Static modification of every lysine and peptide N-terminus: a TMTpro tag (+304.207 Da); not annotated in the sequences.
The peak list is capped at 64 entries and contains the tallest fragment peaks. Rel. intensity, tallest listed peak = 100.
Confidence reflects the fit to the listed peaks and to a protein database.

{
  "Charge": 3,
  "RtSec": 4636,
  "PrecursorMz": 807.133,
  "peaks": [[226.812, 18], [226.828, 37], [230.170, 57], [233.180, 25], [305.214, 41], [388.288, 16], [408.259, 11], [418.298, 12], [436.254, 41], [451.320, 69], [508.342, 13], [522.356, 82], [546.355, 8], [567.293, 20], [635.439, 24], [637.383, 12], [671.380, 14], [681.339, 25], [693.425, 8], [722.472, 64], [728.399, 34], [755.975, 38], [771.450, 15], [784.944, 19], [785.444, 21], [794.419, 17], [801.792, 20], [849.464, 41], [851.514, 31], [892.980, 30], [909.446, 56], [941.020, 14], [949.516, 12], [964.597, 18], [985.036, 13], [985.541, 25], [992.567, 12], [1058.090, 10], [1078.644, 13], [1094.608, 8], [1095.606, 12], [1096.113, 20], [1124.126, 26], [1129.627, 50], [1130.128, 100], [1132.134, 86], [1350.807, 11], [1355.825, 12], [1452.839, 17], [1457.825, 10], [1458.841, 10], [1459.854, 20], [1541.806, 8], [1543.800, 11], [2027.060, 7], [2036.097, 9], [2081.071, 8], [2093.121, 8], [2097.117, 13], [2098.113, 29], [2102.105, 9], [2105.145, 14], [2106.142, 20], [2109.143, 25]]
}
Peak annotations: 451.32 -> y1 +K; 522.36 -> y2 +A; 635.44 -> y3 +I; 722.47 -> y4 +S; 851.51 -> y5 +E; 964.60 -> y6 +L; 1078.64 -> y7 +N; 755.98 -> y8^2 +K; 992.57 -> y12^2; 436.25 -> b1 +M; 567.29 -> b2 +M; 681.34 -> b3 +N; 794.42 -> b4 +L; 909.45 -> b5 +D; 671.38 -> b6^2 +K; 728.40 -> b7^2 +N; 784.94 -> b8^2 +L; 849.46 -> b9^2 +E; 892.98 -> b10^2 +S; 949.52 -> b11^2 +I; 985.04 -> b12^2 +A; 408.26 -> a1; 305.21 -> whole tag; 785.44 -> b8^2 iso1; 985.54 -> b12^2 iso1
Likeliest peptide: MMNLDKNLESIAK
How sure: 99%
Modifications: only the fixed ones
Formula: C87[13C]21H186N20[15N]6O30S2
Calculated mass: 2418.3796 Da
Explained intensity: 49%
Bonds covered: 12 of 12
Protein: Thiol:disulfide interchange protein dsbA (dsbA, Q6MLA8)
Residues: 325-337
Species: Bdellovibrio bacteriovorus
Residues the ladder does not order: none

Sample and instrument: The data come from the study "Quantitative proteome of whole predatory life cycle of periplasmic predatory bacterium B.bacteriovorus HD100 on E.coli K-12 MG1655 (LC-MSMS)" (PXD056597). The origin of the sample is Bdellovibrio bacteriovorus HD100. Sample details: strain: HD100 and K-12 MG1655; material: cell pellet; genotype: wild type; medium: Ca/HEPES buffer. Digestion of the proteins employed trypsin. The instrument used was Orbitrap Fusion Lumos.